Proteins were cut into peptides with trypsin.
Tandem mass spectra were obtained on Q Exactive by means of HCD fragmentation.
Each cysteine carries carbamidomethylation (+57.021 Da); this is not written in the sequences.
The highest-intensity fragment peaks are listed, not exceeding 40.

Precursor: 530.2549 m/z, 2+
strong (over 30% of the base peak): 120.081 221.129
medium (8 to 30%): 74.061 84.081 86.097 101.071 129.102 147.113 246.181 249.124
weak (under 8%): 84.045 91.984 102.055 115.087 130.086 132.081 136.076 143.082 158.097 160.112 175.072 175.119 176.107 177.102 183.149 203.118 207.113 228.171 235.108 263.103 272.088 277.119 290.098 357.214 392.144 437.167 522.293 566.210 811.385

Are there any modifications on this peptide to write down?
No modification to report.

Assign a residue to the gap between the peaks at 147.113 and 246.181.
The gap amounts to 99.068; the matching residue is valine (V) at residue mass 99.068.

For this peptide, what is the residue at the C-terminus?
The residue is lysine (K).

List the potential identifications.
1. TFSSDFEVK [secure]

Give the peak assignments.
a1 74.061, E-H2O immonium 84.045, K-NH3 immonium 84.081, E immonium 102.055, F immonium 120.081, y1-H2O 129.102, y1-NH3 130.086, y1 147.113, internal SS 175.072, internal FS-CO 207.113, a2 221.129, y2-H2O 228.171, internal FS 235.108, y2 246.181, b2 249.124, internal DF 263.103, internal SSD-H2O 272.088, internal FE 277.119, internal SSD 290.098, y3-H2O 357.214, internal DFE 392.144, internal FSSD 437.167, y4 522.293, y7 811.385

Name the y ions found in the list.
y1, y2, y4 and y7.

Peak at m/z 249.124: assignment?
Assignment for m/z 249.124: b2, i.e. the first 2 residues (TF), charge 1+.

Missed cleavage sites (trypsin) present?
There are none.